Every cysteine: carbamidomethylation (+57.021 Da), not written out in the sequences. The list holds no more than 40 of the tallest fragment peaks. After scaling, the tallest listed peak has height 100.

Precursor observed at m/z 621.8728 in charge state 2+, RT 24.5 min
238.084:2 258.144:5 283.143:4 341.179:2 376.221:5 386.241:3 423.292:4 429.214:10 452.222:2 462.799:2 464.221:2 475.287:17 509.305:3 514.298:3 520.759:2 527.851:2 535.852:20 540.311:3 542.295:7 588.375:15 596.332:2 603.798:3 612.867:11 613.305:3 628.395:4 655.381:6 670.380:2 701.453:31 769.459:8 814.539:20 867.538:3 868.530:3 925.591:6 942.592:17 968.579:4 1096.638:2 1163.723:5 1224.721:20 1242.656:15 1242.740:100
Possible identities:
  GDKQILLVTQK (0.99)
Modifications: none
Molecular formula: C55H99N15O17
Theoretical neutral mass: 1241.7343 Da
Precursor mass error: -2.6 ppm
Bond coverage: 9 of 10
From protein: Lon protease (lon, B8GX12)
Position in protein: 42-52
Measured neutral mass: 1241.731 Da
Annotated peaks:
  1242.740 parent
  701.453 y6
  814.539 y7
  535.852 y9^2
  475.287 y4
  942.592 y8
  588.375 y5
  612.867 parent-18^2
  429.214 b4
  542.295 b5
  655.381 b6
  376.221 y3
  258.144 y2-17
  283.143 b3-18
  968.579 b9
  540.311 b10-17^2
  867.538 b8
  514.298 a5
  462.799 y8-18^2
  1096.638 b10

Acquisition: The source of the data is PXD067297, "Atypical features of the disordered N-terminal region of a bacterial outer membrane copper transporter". This one is from Caulobacter vibrioides NA1000. Sample conditions: strain: NA1000; medium: PYE. Protease used: trypsin. Measurements were performed with timsTOF Pro as the instrument.